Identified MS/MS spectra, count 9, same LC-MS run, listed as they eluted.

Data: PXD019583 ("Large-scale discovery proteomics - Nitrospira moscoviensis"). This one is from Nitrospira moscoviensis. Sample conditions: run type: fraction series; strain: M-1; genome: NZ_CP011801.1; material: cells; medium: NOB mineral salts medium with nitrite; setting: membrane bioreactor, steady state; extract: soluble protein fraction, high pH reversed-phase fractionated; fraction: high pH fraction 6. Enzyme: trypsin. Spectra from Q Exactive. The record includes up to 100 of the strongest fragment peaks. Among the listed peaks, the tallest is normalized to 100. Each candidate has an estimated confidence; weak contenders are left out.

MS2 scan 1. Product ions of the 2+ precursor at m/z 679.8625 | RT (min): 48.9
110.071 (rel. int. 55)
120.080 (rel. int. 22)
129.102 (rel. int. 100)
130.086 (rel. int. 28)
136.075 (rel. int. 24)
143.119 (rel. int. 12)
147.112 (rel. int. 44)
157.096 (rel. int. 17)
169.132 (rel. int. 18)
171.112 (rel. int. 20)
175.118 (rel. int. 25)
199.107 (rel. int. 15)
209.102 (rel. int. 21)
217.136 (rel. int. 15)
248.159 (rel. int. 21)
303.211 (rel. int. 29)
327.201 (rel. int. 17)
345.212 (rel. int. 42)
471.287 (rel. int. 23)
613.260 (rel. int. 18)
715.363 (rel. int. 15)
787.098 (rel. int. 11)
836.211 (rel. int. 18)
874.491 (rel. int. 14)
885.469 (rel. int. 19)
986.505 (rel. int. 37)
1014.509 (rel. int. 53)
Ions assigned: 147.112 -> y1+, 248.159 -> y2+, 345.212 -> y3+, 715.363 -> b5+, 885.469 -> b7+, 1014.509 -> b8+, 129.102 -> y1-H2O+, 130.086 -> y1-NH3+, 327.201 -> y3-H2O+
Ranked matches:
1) RLWC(+57.02)VLGEPTK (almost certain)

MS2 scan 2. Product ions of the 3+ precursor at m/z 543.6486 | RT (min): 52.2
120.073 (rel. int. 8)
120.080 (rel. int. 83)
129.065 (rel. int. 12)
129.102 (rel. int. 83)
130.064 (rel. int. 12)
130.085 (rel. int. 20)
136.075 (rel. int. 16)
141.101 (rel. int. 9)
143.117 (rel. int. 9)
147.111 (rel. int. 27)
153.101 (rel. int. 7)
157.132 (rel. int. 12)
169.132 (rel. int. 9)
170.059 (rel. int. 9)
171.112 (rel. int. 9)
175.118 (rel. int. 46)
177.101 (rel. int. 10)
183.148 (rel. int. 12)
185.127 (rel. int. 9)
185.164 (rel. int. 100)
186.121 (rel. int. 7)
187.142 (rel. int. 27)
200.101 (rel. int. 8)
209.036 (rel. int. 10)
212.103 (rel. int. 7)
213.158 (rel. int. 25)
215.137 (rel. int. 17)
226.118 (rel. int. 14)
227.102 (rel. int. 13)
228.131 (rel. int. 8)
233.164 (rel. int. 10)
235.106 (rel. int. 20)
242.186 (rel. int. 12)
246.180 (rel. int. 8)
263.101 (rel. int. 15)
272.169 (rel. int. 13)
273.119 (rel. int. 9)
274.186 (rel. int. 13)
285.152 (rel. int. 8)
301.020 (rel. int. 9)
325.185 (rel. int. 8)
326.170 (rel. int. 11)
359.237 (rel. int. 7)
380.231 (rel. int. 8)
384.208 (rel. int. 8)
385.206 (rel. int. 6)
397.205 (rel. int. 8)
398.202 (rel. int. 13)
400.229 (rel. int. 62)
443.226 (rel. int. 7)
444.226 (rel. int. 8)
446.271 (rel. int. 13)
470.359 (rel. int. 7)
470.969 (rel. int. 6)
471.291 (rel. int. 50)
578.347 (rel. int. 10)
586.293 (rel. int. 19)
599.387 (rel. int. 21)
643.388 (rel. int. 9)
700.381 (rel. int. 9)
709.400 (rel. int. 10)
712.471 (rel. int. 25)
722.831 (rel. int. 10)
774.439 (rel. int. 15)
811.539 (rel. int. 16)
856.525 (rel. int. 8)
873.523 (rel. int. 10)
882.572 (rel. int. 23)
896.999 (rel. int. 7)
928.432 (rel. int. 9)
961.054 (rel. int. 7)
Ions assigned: 147.111 -> y1+, 246.180 -> y2+, 471.291 -> y5+, 599.387 -> y6+, 712.471 -> y7+, 811.539 -> y8+, 882.572 -> y9+, 213.158 -> b2+, 129.102 -> y1-H2O+, 130.085 -> y1-NH3+, 700.381 -> y14-NH3++, 185.164 -> a2+, 226.118 -> internal PAG, 228.131 -> internal AGV, 273.119 -> internal SGQ, 325.185 -> internal PAGV, 120.080 -> F immonium
Ranked matches:
1) VLFDSGQAVIKPAGVK (almost certain)

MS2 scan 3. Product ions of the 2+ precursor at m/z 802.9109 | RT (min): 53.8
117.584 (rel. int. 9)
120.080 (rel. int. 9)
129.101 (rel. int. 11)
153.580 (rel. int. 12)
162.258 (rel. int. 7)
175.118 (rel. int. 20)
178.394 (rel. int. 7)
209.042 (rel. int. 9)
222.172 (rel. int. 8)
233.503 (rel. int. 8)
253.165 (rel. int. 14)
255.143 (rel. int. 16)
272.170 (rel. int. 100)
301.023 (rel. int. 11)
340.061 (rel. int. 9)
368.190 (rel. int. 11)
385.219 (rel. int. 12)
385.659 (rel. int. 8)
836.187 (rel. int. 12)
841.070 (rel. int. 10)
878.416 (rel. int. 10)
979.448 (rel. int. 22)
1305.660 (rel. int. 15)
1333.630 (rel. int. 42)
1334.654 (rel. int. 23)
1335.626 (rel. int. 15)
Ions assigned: 175.118 -> y1+, 272.170 -> y2+, 878.416 -> y7+, 979.448 -> y8+, 1335.626 -> y12+, 385.219 -> b3+, 1333.630 -> b12+, 255.143 -> y2-NH3+, 253.165 -> b2-NH3+, 368.190 -> b3-NH3+, 1305.660 -> a12+, 120.080 -> F immonium
Ranked matches:
1) LRDAGLTAFC(+57.02)VEPR (highly likely)

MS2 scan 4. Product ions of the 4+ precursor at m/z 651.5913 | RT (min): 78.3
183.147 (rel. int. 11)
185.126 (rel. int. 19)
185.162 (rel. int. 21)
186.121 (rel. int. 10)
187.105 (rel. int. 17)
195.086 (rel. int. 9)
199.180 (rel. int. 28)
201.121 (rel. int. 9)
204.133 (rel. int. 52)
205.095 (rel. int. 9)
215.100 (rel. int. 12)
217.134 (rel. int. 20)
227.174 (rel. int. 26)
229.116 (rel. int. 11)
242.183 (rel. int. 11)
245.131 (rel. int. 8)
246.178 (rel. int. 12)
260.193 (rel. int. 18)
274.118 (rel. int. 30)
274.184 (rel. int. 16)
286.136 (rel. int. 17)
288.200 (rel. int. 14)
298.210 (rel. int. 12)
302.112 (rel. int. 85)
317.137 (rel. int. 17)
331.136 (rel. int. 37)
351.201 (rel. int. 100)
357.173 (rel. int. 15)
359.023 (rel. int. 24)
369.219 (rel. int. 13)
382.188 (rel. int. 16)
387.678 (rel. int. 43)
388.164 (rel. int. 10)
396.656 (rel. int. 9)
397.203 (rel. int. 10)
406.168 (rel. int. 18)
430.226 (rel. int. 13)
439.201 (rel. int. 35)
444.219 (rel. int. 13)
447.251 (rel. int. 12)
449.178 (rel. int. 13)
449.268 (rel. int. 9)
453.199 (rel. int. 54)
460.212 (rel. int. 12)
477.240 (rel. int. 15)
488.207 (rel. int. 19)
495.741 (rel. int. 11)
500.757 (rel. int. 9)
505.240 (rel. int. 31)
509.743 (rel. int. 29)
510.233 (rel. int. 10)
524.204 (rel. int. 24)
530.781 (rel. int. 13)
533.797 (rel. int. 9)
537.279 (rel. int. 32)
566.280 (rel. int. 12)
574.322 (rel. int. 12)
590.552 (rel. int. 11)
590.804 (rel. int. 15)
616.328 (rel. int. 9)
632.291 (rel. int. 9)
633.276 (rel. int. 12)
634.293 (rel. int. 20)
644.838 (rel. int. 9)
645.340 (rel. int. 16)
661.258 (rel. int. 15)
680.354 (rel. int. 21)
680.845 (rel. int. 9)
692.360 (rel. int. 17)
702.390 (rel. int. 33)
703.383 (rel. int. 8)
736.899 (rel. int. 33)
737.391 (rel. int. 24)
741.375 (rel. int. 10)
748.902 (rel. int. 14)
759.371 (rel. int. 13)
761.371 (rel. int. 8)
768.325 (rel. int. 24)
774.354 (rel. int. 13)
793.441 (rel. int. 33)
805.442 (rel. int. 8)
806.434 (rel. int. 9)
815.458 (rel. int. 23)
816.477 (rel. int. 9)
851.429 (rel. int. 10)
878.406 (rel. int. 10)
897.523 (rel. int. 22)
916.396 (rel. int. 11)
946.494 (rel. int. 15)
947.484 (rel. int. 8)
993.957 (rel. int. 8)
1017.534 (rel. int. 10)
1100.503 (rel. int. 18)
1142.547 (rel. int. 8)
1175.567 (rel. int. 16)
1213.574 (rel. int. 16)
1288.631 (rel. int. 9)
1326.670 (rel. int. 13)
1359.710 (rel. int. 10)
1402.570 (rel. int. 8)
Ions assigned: 260.193 -> y2+, 816.477 -> y7+, 530.781 -> y9++, 1175.567 -> y10+, 644.838 -> y11++, 430.226 -> y11+++, 1359.710 -> y12+, 680.354 -> y12++, 736.899 -> y13++, 793.441 -> y14++, 741.375 -> y20+++, 245.131 -> b2+, 382.188 -> b3+, 439.201 -> b4+, 768.325 -> b7+, 453.199 -> b8++, 509.743 -> b9++, 566.280 -> b10++, 242.183 -> y2-H2O+, 217.134 -> a2+
Ranked matches:
1) LMHGEEAHLLLALDDEERASLLK (almost certain)

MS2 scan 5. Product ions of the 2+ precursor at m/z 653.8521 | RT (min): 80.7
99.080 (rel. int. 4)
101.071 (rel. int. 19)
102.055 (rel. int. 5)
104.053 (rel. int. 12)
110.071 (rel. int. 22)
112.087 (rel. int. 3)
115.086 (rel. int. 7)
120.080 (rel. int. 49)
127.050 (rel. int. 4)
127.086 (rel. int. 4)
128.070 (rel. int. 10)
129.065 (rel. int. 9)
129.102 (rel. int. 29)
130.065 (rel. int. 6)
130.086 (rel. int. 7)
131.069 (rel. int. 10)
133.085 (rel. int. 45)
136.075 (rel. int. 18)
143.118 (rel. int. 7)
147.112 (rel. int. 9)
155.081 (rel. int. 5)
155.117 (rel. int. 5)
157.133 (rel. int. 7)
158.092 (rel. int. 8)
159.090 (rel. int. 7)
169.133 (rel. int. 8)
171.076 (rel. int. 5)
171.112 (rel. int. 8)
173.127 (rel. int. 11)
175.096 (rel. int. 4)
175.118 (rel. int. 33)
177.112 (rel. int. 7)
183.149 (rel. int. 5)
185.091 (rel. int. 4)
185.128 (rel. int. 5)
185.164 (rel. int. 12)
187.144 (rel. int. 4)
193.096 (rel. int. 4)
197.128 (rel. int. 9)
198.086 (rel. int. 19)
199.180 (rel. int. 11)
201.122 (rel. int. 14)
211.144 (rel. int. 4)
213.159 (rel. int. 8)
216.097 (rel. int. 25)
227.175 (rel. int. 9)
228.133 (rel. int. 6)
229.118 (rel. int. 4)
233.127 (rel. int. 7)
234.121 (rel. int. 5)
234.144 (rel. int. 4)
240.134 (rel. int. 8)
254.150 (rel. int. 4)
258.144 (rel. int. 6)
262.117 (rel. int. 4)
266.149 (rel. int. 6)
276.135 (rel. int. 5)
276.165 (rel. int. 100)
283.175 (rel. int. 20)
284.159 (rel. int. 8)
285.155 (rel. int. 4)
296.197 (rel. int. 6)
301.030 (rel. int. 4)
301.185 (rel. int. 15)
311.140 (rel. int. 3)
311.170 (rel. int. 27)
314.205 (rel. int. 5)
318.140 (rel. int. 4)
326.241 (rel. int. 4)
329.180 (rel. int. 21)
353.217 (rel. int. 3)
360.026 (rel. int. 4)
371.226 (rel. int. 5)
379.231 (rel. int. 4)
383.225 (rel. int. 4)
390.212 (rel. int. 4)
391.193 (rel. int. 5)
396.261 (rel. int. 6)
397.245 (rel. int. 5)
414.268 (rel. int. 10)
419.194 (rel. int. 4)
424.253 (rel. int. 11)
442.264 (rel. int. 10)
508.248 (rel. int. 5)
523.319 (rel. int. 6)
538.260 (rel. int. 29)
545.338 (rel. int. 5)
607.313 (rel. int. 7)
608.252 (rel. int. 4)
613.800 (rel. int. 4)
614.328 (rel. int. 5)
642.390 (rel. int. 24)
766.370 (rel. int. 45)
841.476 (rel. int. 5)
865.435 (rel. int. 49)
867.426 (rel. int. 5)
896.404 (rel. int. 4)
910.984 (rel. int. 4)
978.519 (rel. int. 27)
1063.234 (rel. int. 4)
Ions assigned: 175.118 -> y1+, 276.165 -> y2+, 391.193 -> y3+, 538.260 -> y4+, 766.370 -> y6+, 865.435 -> y7+, 978.519 -> y8+, 129.065 -> b2+, 216.097 -> b3+, 329.180 -> b4+, 442.264 -> b5+, 158.092 -> y1-NH3+, 198.086 -> b3-H2O+, 311.170 -> b4-H2O+, 424.253 -> b5-H2O+, 523.319 -> b6-H2O+, 101.071 -> a2+, 301.185 -> a4+, 414.268 -> a5+, 173.127 -> internal SL-CO, 185.164 -> internal LV-CO, 199.180 -> internal LL-CO, 201.122 -> internal SL, 213.159 -> internal LV, 227.175 -> internal LL, 229.118 -> internal LD, 240.134 -> internal GSL-H2O, 258.144 -> internal GSL, 296.197 -> internal SLL-H2O, 314.205 -> internal SLL, 326.241 -> internal LLV, 371.226 -> internal GSLL, 112.087 -> R-NH3 immonium, 120.080 -> F immonium
Ranked matches:
1) AGSLLVLDFDTR (almost certain)

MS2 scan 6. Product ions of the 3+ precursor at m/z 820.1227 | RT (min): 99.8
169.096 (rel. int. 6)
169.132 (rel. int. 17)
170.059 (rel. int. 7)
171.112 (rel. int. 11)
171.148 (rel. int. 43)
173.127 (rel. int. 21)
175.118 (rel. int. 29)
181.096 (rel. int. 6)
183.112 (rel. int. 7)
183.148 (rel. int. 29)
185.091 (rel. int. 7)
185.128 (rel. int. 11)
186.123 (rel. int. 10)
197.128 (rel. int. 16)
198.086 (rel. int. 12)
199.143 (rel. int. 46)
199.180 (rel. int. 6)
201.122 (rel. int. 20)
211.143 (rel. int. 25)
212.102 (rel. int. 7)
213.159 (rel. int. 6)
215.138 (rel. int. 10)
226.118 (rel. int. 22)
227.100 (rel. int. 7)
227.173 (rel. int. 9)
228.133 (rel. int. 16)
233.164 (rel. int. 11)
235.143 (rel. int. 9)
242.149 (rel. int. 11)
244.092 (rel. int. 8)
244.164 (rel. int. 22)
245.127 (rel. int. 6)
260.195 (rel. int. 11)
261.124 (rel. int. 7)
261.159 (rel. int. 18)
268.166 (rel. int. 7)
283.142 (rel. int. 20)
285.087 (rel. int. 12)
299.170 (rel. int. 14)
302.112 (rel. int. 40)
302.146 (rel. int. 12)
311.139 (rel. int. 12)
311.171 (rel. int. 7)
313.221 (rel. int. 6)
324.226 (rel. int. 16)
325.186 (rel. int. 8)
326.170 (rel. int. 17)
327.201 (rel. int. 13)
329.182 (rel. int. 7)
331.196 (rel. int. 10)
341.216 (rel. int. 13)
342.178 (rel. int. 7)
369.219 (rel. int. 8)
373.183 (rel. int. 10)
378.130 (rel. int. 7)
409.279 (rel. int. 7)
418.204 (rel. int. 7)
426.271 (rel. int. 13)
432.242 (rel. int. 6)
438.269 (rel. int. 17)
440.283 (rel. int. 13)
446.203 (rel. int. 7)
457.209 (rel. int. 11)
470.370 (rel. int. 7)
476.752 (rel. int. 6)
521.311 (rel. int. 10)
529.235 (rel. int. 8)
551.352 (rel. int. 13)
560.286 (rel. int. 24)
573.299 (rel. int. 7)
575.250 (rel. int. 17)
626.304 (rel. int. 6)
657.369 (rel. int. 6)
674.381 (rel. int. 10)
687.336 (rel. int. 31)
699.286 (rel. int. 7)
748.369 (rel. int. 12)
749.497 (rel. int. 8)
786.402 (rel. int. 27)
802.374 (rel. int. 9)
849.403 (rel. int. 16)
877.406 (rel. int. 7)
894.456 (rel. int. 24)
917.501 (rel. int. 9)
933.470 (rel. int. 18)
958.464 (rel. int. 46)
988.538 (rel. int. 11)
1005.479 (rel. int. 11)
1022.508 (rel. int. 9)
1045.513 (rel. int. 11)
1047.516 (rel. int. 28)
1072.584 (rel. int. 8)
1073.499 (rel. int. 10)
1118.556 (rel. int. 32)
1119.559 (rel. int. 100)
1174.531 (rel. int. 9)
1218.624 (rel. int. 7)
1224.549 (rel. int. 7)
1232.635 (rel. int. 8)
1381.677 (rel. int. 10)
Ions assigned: 244.164 -> y2+, 331.196 -> y3+, 432.242 -> y4+, 674.381 -> y6+, 894.456 -> y8+, 1022.508 -> y9+, 1119.559 -> y10+, 560.286 -> y10++, 1218.624 -> y11+, 1381.677 -> y12+, 199.143 -> b2+, 426.271 -> b5+, 749.497 -> b8+, 329.182 -> y6-NH3++, 1005.479 -> y9-NH3+, 171.148 -> a2+, 228.133 -> internal IGG, 268.166 -> internal GLP, 324.226 -> internal LPI, 325.186 -> internal VPQ, 327.201 -> internal VIGG, 341.216 -> internal IIN, 438.269 -> internal PIIN, 446.203 -> internal PQGY
Ranked matches:
1) VVIGGLPIINTYVPQGYEITSPK (almost certain)

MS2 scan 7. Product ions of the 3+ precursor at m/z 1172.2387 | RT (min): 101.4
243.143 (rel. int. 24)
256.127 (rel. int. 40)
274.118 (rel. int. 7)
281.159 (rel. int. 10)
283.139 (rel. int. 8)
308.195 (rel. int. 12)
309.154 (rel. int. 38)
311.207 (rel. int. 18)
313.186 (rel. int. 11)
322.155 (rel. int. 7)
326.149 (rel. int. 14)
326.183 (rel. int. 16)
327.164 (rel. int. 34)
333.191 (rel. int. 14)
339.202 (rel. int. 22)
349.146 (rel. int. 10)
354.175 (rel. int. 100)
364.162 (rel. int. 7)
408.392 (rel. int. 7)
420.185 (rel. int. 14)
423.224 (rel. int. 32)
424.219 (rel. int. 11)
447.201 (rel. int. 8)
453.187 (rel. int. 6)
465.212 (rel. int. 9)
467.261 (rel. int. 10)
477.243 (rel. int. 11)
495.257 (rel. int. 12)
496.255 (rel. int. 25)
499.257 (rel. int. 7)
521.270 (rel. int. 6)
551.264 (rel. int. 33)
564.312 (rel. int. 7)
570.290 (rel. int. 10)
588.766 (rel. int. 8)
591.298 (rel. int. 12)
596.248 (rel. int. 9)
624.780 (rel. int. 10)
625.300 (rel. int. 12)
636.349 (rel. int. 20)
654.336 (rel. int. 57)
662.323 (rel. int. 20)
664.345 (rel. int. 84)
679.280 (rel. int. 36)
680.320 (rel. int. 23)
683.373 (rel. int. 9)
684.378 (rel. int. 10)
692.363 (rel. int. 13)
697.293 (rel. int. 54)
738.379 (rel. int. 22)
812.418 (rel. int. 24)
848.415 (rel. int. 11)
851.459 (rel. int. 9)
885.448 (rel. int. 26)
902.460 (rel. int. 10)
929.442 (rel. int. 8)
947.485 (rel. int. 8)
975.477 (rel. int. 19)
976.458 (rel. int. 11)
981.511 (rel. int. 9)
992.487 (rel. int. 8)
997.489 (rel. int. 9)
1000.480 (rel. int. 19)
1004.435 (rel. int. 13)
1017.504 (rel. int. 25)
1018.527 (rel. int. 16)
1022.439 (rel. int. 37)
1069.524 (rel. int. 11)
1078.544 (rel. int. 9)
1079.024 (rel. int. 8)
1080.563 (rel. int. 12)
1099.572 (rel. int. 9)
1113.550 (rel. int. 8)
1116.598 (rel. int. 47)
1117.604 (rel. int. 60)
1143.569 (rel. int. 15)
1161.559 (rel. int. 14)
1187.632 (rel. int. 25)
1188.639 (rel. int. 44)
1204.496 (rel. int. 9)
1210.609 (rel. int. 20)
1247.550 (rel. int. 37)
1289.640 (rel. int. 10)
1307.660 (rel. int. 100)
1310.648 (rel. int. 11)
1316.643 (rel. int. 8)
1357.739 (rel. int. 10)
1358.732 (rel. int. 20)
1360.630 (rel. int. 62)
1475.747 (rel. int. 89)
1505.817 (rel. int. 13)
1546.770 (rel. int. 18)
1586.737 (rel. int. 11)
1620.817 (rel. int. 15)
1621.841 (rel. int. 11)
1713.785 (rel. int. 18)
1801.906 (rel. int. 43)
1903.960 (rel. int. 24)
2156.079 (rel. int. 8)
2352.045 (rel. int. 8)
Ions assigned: 333.191 -> y2+, 496.255 -> y3+, 625.300 -> y4+, 738.379 -> y5+, 885.448 -> y6+, 1000.480 -> y7+, 1113.550 -> y8+, 1210.609 -> y9+, 1307.660 -> y10+, 654.336 -> y10++, 1475.747 -> y12+, 1546.770 -> y13+, 1801.906 -> y16+, 364.162 -> b3+, 465.212 -> b4+, 596.248 -> b5+, 697.293 -> b6+, 349.146 -> b6++, 1022.439 -> b9+, 588.766 -> b11++, 1247.550 -> b12+, 1360.630 -> b13+, 1713.785 -> b17+, 1289.640 -> y10-H2O+, 992.487 -> y18-NH3++, 1069.524 -> y20-NH3++, 447.201 -> b4-H2O+, 679.280 -> b6-H2O+, 1004.435 -> b9-H2O+, 976.458 -> b20-NH3++, 256.127 -> internal PGT, 283.139 -> internal QPG, 308.195 -> internal PPI, 327.164 -> internal PGTA, 339.202 -> internal PGAI, 354.175 -> internal PGAQ, 423.224 -> internal PPID, 424.219 -> internal PGTAP, 495.257 -> internal PGTAPA, 551.264 -> internal PPMPGA, 570.290 -> internal PPIDF, 683.373 -> internal PPIDFL
Ranked matches:
1) PEHTMTPPMPGAIPGAQPGTAPAPPIDFLEYWK (almost certain)

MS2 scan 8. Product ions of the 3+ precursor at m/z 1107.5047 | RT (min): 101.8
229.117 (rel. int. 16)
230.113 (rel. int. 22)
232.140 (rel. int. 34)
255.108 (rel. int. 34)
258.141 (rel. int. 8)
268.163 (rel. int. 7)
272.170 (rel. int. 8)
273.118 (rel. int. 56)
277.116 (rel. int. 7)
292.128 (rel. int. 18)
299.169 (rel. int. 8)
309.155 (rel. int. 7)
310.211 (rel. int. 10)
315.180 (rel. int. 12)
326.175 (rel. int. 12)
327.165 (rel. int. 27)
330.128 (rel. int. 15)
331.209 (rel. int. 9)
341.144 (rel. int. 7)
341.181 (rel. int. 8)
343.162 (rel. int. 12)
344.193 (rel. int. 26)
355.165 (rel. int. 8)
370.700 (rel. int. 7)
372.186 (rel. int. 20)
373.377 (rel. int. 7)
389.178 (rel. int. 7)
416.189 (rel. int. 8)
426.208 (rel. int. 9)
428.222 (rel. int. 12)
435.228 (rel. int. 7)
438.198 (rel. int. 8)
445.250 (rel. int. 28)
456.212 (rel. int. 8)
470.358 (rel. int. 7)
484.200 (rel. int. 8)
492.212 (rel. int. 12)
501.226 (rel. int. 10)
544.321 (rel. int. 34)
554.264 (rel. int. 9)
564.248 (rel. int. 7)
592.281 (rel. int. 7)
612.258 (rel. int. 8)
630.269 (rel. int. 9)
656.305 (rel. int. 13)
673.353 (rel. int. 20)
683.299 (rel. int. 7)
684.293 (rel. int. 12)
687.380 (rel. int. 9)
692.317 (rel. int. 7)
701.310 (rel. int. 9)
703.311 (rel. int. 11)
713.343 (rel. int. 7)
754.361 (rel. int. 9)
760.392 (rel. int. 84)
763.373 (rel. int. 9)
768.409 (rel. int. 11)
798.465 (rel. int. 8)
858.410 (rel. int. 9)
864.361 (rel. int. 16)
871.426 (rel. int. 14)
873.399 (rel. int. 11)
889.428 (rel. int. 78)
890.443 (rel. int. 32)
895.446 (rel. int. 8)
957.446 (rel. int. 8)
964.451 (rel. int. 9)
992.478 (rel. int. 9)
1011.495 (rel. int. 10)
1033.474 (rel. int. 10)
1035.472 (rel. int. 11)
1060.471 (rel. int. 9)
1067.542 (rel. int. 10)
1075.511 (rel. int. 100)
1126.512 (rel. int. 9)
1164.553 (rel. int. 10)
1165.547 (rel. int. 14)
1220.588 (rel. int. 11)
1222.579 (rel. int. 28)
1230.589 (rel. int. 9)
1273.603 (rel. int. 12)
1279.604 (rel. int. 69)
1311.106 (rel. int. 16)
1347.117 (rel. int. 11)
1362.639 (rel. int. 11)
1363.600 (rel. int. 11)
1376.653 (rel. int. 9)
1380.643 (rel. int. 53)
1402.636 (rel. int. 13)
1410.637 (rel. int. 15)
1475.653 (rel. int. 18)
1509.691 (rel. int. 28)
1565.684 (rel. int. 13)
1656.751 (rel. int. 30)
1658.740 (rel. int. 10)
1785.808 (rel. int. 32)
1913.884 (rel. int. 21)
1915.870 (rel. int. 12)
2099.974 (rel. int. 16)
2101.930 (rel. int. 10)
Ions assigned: 232.140 -> y2+, 331.209 -> y3+, 445.250 -> y4+, 544.321 -> y5+, 673.353 -> y6+, 760.392 -> y7+, 889.428 -> y8+, 1075.511 -> y9+, 1222.579 -> y10+, 1279.604 -> y11+, 1380.643 -> y12+, 1509.691 -> y13+, 1656.751 -> y14+, 1785.808 -> y15+, 1913.884 -> y16+, 957.446 -> y16++, 2099.974 -> y17+, 1410.637 -> y23++, 273.118 -> b3+, 372.186 -> b4+, 501.226 -> b5+, 630.269 -> b6+, 701.310 -> b7+, 864.361 -> b8+, 428.222 -> y4-NH3+, 871.426 -> y8-H2O+, 1362.639 -> y12-H2O+, 1363.600 -> y12-NH3+, 255.108 -> b3-H2O+, 355.165 -> b4-NH3+, 484.200 -> b5-NH3+, 612.258 -> b6-H2O+, 683.299 -> b7-H2O+, 684.293 -> b7-NH3+, 344.193 -> a4+, 229.117 -> internal VE, 230.113 -> internal QT, 277.116 -> internal EF, 292.128 -> internal YQ, 315.180 -> internal WK, 330.128 -> internal EEA, 343.162 -> internal NVE, 416.189 -> internal TQW
Ranked matches:
1) GTNVEEAYQTQWKEFETGFWESEVNVGR (almost certain)

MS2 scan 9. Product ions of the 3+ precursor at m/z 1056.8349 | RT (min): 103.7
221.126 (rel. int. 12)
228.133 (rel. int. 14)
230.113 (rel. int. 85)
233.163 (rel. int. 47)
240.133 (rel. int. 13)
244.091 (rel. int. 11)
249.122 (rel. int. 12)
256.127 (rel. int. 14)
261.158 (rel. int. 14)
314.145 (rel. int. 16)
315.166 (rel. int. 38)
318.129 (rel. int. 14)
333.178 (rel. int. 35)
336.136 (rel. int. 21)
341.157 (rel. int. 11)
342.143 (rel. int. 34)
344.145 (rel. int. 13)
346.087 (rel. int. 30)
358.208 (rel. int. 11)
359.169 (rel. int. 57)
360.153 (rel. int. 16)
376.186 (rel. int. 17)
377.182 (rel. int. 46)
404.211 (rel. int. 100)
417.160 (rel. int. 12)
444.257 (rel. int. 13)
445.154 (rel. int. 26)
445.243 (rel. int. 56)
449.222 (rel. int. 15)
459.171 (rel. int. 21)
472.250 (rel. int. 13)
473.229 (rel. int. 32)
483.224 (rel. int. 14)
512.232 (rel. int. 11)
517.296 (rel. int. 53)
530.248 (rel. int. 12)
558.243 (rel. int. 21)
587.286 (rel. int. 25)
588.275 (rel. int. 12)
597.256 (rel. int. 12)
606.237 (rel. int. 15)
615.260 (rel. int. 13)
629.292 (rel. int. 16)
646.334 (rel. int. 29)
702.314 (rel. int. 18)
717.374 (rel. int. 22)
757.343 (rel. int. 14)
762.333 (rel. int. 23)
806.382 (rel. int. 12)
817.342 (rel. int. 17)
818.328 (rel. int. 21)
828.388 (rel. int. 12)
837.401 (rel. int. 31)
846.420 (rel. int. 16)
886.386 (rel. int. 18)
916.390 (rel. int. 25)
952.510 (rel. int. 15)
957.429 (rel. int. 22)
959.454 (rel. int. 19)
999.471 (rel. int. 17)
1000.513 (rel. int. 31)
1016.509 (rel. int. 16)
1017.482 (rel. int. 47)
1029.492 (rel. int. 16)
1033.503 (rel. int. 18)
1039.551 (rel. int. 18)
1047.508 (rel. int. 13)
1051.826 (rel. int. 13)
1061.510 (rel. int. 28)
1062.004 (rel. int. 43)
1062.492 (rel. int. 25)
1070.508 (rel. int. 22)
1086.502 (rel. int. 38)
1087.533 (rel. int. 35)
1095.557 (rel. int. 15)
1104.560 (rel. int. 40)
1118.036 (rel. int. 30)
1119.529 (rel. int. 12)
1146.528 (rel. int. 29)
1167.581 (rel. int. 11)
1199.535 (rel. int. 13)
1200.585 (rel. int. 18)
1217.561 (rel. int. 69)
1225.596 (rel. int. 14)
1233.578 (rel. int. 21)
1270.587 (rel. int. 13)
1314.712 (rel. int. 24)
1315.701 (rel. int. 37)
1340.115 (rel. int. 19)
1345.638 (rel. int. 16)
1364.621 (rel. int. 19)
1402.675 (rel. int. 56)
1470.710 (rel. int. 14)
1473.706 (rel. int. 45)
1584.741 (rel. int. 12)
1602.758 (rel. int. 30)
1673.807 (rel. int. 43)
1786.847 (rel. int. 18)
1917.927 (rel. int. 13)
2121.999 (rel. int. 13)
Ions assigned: 333.178 -> y3+, 404.211 -> y4+, 517.296 -> y5+, 646.334 -> y6+, 717.374 -> y7+, 846.420 -> y8+, 1017.482 -> y10+, 1146.528 -> y11+, 1217.561 -> y12+, 1345.638 -> y13+, 1402.675 -> y14+, 1473.706 -> y15+, 1602.758 -> y16+, 1673.807 -> y17+, 837.401 -> y17++, 1786.847 -> y18+, 1917.927 -> y19+, 959.454 -> y19++, 2121.999 -> y21+, 1061.510 -> y21++, 1118.036 -> y22++, 1167.581 -> y23++, 1340.115 -> y26++, 230.113 -> b2+, 377.182 -> b3+, 1047.508 -> b9+, 315.166 -> y3-H2O+, 999.471 -> y10-H2O+, 1199.535 -> y12-H2O+, 1584.741 -> y16-H2O+, 828.388 -> y17-H2O++, 359.169 -> b3-H2O+, 360.153 -> b3-NH3+, 472.250 -> b4-H2O+, 587.286 -> b5-H2O+, 588.275 -> b5-NH3+, 702.314 -> b6-H2O+, 817.342 -> b7-H2O+, 818.328 -> b7-NH3+, 916.390 -> b8-H2O+, 1029.492 -> b9-H2O+, 1086.502 -> b10-H2O+, 1233.578 -> b11-H2O+, 1364.621 -> b12-H2O+, 221.126 -> internal TF-CO, 233.163 -> internal FI-CO, 244.091 -> internal NE, 249.122 -> internal TF, 261.158 -> internal FI, 336.136 -> internal GFM, 344.145 -> internal IDD, 346.087 -> internal DDD, 376.186 -> internal FID, 445.154 -> internal DDDV, 449.222 -> internal LGFM, 459.171 -> internal IDDD, 1062.004 -> y21++ M+1
Ranked matches:
1) QTFIDDDVLGFMLAEAGKAEGNEAEIAEGK (almost certain)